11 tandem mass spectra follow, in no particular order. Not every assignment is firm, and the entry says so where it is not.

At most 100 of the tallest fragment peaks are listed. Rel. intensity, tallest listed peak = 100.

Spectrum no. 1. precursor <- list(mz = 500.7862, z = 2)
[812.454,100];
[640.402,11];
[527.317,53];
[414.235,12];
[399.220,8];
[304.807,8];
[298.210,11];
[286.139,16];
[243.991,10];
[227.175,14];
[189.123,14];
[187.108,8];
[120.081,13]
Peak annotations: 189.12 y(2) +VA, 414.24 b(4), 527.32 b(5) +L, 640.40 b(6) +L, 812.45 b(8) +GD, 286.14 y(3)-H2O, 227.18 int. LL, 399.22 int. GDLL
Sequences that fit:
- KGDLLLGDVA (fairly high, 85%)
- something else (very low, 15%)
Matched intensity: 82% | Observed mass: 999.558 Da | Order taken from the database: K1-L4, G7-D8, V9-A10

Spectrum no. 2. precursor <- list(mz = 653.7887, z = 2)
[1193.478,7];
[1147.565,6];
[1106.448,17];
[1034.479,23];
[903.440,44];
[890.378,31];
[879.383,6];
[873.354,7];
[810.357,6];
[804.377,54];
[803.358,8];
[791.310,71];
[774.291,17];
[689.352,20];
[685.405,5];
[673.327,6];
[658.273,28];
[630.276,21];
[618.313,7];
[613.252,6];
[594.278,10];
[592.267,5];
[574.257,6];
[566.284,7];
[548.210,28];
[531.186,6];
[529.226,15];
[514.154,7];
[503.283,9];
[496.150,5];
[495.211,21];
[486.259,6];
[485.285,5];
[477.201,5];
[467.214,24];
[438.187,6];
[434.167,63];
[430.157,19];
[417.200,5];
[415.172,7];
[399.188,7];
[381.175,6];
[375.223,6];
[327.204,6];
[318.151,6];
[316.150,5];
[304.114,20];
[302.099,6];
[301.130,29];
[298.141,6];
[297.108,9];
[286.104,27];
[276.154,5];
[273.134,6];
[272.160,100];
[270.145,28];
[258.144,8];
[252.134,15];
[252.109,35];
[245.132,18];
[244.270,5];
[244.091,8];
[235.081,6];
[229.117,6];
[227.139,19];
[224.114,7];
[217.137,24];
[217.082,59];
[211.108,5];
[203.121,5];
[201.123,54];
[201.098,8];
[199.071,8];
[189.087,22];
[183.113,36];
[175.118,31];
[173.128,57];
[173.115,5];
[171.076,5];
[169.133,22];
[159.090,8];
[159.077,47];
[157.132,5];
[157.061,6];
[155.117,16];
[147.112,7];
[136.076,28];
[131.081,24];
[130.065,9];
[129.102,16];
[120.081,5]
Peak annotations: 297.11 y(2) +YD, 434.17 y(3) +H, 548.21 y(4) +N, 791.31 y(6) +GW, 890.38 y(7) +V, 1106.45 y(9) +SE, 1193.48 y(10) +S, 201.12 b(2) +LS, 417.20 b(4) +SE, 531.19 y(4)-NH3, 873.35 y(7)-NH3, 183.11 b(2)-H2O, 270.15 b(3)-H2O, 399.19 b(4)-H2O, 173.13 a(2), 286.10 int. SSE-H2O, 298.14 int. SEV-H2O, 304.11 int. SSE, 316.15 int. SEV, 415.17 int. NHY, 438.19 int. WNH, 495.21 int. GWNH, 136.08 immonium Y, 159.09 immonium W
Sequences that fit:
- LSSEVGWNHYD (high, 99%)
Matched intensity: 36% | Observed mass: 1305.563 Da | Order taken from the database: S3-E4, G6-W7, Y10-D11

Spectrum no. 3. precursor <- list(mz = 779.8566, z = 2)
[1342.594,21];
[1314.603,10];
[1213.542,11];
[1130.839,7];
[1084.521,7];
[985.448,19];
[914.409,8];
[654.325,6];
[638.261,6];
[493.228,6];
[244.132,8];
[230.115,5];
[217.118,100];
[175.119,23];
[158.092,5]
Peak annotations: 217.12 y(2) +PT, 654.33 b(6), 914.41 b(8) +EM, 985.45 b(9) +A, 493.23 b(9) 2+, 1084.52 b(10) +V, 1213.54 b(11) +E, 1342.59 b(12) +E, 1314.60 a(12)
Sequences that fit:
- VDRPADEMAVEEPT (fairly high, 90%)
Matched intensity: 78% | Observed mass: 1557.699 Da | Order taken from the database: V1-D6, E7-M8, P13-T14

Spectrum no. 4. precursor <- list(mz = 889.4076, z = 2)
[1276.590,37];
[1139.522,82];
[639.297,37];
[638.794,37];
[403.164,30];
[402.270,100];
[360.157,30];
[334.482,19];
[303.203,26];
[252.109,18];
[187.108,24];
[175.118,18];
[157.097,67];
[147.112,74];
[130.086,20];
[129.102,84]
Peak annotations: 147.11 y(1) +K, 303.20 y(3) +GV, 402.27 y(4) +V, 1139.52 y(11), 1276.59 y(12) +H, 638.79 y(12) 2+, 157.10 b(1) +[Carbamyl]-L, 403.16 b(3) +MD, 639.30 b(5) +VH, 130.09 y(1)-NH3, 129.10 a(1)
Sequences that fit:
- [Carbamyl]-LMDVHGDYSAEDVGVK (low, 40%)
- something else (low, 60%)
Observed mass: 1776.801 Da

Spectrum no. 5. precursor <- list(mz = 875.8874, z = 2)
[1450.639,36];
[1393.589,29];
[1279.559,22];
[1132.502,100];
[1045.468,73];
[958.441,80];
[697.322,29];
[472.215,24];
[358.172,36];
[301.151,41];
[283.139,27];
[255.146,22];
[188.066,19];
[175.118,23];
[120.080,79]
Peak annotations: 175.12 y(1) +R, 697.32 y(7), 958.44 y(10) +GGF, 1045.47 y(11) +S, 1132.50 y(12) +S, 1279.56 y(13) +F, 1393.59 y(15) +GG, 1450.64 y(16) +G, 188.07 b(2) +[Carbamyl]-GS, 301.15 b(3) +L, 358.17 b(4) +G, 472.22 b(6) +GG, 283.14 b(3)-H2O, 120.08 immonium F
Sequences that fit:
- [Carbamyl]-GSLGGGFSSGGFSGGSFSR (fairly high, 90%)
Matched intensity: 97% | Observed mass: 1749.760 Da | Order taken from the database: G1-S2, G10-F12, S13-S18

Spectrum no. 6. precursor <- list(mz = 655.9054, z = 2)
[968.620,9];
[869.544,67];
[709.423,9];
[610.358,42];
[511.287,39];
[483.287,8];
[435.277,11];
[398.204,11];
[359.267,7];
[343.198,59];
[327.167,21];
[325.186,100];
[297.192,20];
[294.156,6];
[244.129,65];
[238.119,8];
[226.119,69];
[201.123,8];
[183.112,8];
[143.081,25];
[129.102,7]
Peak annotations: 359.27 y(3) +VIK, 869.54 y(9), 435.28 y(9) 2+, 968.62 y(10) +V, 143.08 b(1) +[Carbamyl]-V, 244.13 b(2) +T, 343.20 b(3) +V, 129.10 y(1)-H2O, 226.12 b(2)-H2O, 325.19 b(3)-H2O, 183.11 int. TV-H2O, 201.12 int. TV, 327.17 int. PSAA, 398.20 int. PSAAA, 511.29 int. PSAAAL
Sequences that fit:
- [Carbamyl]-VTVVPSAAALVIK (low, 40%)
- something else (low, 60%)
Observed mass: 1309.796 Da

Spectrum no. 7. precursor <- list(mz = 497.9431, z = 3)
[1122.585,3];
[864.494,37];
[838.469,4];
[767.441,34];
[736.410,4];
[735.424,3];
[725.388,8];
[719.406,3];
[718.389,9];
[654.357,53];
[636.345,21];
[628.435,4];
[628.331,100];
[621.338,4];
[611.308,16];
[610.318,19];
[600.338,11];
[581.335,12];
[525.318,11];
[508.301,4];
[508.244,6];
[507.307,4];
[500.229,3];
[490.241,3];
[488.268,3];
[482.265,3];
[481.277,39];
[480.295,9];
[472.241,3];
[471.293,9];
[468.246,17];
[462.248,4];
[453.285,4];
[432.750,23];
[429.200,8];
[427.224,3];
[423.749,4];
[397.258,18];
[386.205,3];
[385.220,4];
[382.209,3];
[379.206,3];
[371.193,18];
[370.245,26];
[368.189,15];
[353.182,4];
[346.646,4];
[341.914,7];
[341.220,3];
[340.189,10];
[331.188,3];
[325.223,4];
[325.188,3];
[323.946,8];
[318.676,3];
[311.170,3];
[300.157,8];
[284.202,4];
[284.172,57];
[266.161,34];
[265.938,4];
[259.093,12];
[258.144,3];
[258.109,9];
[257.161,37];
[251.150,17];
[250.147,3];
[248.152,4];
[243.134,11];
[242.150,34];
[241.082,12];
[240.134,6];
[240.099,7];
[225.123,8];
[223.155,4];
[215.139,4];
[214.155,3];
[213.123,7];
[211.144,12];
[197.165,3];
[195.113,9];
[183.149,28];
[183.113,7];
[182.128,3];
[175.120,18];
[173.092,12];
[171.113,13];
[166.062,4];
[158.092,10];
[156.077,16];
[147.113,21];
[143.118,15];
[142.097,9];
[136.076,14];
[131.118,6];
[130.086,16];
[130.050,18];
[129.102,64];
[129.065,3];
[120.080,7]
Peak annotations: 147.11 y(1) +K, 284.17 y(2) +H, 397.26 y(3) +I, 525.32 y(4) +Q, 654.36 y(5) +E, 767.44 y(6) +L, 864.49 y(7) +P, 432.75 y(7) 2+, 1122.59 y(9) +EE, 257.16 b(3) +KAG, 370.25 b(4) +L, 250.15 b(5) 2+ +E, 628.33 b(6) +E, 725.39 b(7) +P, 838.47 b(8) +L, 129.10 y(1)-H2O, 130.09 y(1)-NH3, 266.16 y(2)-H2O, 507.31 y(4)-H2O, 636.35 y(5)-H2O, 318.68 y(5)-H2O 2+, 423.75 y(7)-H2O 2+, 488.27 y(8)-H2O 2+, 182.13 b(2)-H2O, 183.11 b(2)-NH3, 240.13 b(3)-NH3, 120.08 b(3)-H2O 2+, 481.28 b(5)-H2O, 482.27 b(5)-NH3, 610.32 b(6)-H2O, 611.31 b(6)-NH3, 600.34 a(6), 129.07 int. AG, 143.12 int. GL-CO, 171.11 int. GL, 183.15 int. PL-CO, 211.14 int. PL, 214.16 int. QI-CO, 215.14 int. LE-CO, 223.16 int. IH-CO, 225.12 int. LE-H2O, 240.10 int. EQ-H2O, 241.08 int. EE-H2O, 242.15 int. QI, 243.13 int. LE, 251.15 int. IH, 258.11 int. EQ, 259.09 int. EE, 300.16 int. GLE, 340.19 int. EPL, 353.18 int. LEQ-H2O, 371.19 int. LEQ, 379.21 int. QIH, 429.20 int. GLEE, 468.25 int. PLEQ, 718.39 int. PLEQIH
Sequences that fit:
- KAGLEEPLEQIHK (high, 99%)
Matched intensity: 77% | Observed mass: 1490.807 Da | Order taken from the database: K1-G3

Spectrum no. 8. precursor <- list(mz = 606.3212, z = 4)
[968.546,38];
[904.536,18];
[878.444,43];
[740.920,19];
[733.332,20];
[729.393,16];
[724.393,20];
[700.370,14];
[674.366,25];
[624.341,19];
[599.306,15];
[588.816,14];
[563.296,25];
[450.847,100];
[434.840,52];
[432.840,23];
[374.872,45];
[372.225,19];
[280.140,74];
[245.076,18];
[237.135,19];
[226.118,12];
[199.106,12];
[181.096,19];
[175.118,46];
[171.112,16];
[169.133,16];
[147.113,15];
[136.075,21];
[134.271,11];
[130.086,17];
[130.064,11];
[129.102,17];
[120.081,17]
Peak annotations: 147.11 y(1) +K, 372.23 y(3) +PQ, 968.55 y(8), 588.82 y(10) 2+ +AH, 624.34 y(11) 2+ +A, 724.39 y(13) 2+ +TV, 280.14 b(2) +[Carbamyl]-VH, 563.30 b(5) +PVS, 878.44 b(8) +LSD, 129.10 y(1)-H2O, 130.09 y(1)-NH3, 904.54 y(8)-CH4SO, 599.31 int. PVSLSD
Sequences that fit:
- [Carbamyl]-VHPVSLSDPTVAAHPRPM[Oxidation]VPQK (very low, 35%)
- something else (medium, 65%)
Observed mass: 2421.256 Da

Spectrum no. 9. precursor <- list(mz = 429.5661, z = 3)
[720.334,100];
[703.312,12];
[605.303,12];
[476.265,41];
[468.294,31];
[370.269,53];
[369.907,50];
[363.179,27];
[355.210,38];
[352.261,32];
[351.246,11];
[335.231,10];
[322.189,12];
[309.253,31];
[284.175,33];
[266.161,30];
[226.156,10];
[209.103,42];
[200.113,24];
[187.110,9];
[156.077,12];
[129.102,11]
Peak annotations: 284.18 y(2) +HK, 355.21 y(3) +A, 468.29 y(4) +I, 200.11 b(1) +[Carbamyl]-R, 363.18 b(2) +Y, 476.27 b(3) +L, 605.30 b(4) +E, 720.33 b(5) +D, 129.10 y(1)-H2O, 266.16 y(2)-H2O, 703.31 b(5)-NH3, 209.10 int. AH, 322.19 int. IAH
Sequences that fit:
- [Carbamyl]-RYLEDVIAHK (fairly high, 85%)
- something else (very low, 15%)
Matched intensity: 66% | Observed mass: 1285.676 Da | Order taken from the database: H9-K10

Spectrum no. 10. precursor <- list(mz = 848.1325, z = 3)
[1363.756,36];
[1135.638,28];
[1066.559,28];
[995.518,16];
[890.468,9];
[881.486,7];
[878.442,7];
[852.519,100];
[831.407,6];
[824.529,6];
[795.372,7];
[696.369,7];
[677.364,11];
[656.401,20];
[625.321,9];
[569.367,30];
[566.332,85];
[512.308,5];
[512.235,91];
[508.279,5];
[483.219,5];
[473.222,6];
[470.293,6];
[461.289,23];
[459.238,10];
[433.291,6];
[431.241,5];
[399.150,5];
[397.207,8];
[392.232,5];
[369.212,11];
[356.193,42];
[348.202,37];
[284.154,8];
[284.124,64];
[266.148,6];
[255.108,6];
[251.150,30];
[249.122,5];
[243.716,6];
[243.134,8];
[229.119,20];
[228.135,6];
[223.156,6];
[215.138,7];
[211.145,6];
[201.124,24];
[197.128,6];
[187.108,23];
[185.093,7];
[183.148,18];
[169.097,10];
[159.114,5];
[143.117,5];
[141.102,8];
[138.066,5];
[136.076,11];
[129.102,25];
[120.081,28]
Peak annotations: 356.19 y(3) +HIS, 566.33 y(5) +PL, 995.52 y(9), 1066.56 y(10) +A, 470.29 b(4), 569.37 b(5) +V, 656.40 b(6) +S, 852.52 b(8) +PV, 1135.64 b(11) +PAD, 1363.76 b(13) +ID, 201.12 y(2)-H2O, 677.36 y(6)-H2O, 824.53 a(8), 141.10 int. PA-CO, 159.11 int. VS-CO, 169.10 int. PA, 183.15 int. PL-CO, 185.09 int. SP, 187.11 int. VS, 197.13 int. PV, 211.15 int. PL, 215.14 int. LE-CO, 223.16 int. LH-CO, 229.12 int. EV, 243.13 int. LE, 251.15 int. LH, 284.12 int. PAD, 348.20 int. PLH, 397.21 int. PADI, 461.29 int. PLHI, 512.24 int. PADID, 625.32 int. PADIDI
Sequences that fit:
- KLEVVSPVPADIDIANSVEPLHIS (fairly high, 90%)
Matched intensity: 79% | Observed mass: 2541.376 Da | Order taken from the database: K1-V4, P7-V8, P9-D11, I12-D13, N16-E19, P20-L21, H22-S24

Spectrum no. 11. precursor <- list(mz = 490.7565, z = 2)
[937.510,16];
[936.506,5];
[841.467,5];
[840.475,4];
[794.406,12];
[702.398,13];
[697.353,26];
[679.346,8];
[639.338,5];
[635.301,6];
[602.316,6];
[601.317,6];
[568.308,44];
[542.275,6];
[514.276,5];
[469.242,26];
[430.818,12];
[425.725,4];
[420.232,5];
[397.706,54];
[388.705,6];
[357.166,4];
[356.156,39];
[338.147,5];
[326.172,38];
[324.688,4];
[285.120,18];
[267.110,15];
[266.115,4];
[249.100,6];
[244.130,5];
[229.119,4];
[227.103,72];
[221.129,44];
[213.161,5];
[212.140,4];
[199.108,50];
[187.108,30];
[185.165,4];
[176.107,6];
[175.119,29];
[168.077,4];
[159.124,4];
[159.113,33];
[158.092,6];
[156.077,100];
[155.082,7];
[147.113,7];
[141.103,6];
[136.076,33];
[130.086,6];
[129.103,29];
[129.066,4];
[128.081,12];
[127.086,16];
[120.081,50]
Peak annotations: 156.08 y(1) +H, 285.12 y(2) +E, 356.16 y(3) +A, 469.24 y(4) +I, 568.31 y(5) +V, 697.35 y(6) +E, 794.41 y(7) +P, 397.71 y(7) 2+, 187.11 b(2) +VS, 267.11 y(2)-H2O, 338.15 y(3)-H2O, 679.35 y(6)-H2O, 388.71 y(7)-H2O 2+, 159.11 a(2), 185.17 int. VI-CO, 199.11 int. PE-CO, 213.16 int. VI, 227.10 int. PE, 229.12 int. EV, 326.17 int. PEV, 639.34 int. PEVIAE
Sequences that fit:
- VSPEVIAEH (high, 99%)
Matched intensity: 61% | Observed mass: 979.498 Da | Order taken from the database: V1-S2

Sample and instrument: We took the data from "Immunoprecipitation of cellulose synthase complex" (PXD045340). Organism(s): Arabidopsis thaliana. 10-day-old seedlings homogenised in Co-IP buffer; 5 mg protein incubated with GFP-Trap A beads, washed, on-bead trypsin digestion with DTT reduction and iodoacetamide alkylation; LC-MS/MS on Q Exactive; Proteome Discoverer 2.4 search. The sample: material: seedlings; genotype: expressing LTi6b-GFP; treatment: control bait LTi6b-GFP; time: 10 days old; extract: GFP-Trap immunoprecipitation, on-bead trypsin digest. Proteolysis was carried out with trypsin. Setup: Q Exactive, HCD.